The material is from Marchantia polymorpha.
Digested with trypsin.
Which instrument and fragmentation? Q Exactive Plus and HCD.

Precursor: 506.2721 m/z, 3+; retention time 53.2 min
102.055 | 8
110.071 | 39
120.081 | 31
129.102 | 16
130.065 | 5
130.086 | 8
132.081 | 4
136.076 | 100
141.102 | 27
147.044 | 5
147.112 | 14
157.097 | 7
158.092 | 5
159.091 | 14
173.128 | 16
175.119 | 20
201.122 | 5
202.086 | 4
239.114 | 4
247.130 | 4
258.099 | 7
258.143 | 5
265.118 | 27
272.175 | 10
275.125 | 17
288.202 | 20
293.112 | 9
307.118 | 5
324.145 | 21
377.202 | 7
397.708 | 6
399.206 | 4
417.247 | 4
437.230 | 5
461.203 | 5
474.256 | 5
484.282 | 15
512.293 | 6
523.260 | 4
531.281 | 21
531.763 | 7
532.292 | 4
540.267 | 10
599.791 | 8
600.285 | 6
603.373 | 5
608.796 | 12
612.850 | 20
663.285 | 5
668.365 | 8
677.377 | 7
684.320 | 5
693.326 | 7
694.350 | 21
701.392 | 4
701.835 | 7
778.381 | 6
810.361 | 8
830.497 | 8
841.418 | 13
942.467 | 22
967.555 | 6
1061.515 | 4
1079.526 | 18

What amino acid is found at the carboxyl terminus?
Lysine, i.e. K.

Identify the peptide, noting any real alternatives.
- YESAVHQVLLTEK (confident)

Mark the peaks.
imm. E 102.06; imm. H 110.07; y1-H2O 129.10; y1-NH3 130.09; imm. Y 136.08; y1 147.11; y2-H2O 258.14; a2 265.12; b2 293.11; y3 377.20; y8(2+) 484.28; y5 603.37; y11(2+) 612.85; y12-H2O(2+) 668.37; y12(2+) 677.38; y7 830.50; y8 967.56

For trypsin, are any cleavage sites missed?
Zero missed sites.

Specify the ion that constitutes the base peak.
mz=136.076; ion=imm. Y; description=the immonium ion of tyrosine